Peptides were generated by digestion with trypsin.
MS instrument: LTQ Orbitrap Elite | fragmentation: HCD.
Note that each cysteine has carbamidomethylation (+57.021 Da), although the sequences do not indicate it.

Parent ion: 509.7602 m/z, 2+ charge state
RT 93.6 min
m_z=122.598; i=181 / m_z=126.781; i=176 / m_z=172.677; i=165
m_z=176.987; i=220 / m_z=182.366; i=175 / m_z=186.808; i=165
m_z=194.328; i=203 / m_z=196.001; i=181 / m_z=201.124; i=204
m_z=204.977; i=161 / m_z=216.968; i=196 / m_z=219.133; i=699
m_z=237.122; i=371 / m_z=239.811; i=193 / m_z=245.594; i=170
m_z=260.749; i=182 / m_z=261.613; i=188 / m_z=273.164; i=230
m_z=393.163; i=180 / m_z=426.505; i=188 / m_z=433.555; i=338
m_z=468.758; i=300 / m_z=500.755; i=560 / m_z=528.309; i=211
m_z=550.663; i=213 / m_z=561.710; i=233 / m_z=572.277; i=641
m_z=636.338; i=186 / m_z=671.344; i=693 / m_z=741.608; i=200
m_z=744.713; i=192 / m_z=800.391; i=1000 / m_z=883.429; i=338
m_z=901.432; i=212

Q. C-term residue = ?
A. Valine, symbol V.

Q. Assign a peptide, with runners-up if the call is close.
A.
1) M(+15.99)PK(+100.02)VVETV, probability 90%

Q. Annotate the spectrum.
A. {"y2-H2O": 201.12, "y2": 219.13, "p-H2O^2": 500.76, "y5-H2O": 528.31, "b4": 572.28, "b5": 671.34, "b6": 800.39, "b7-H2O": 883.43, "b7": 901.43}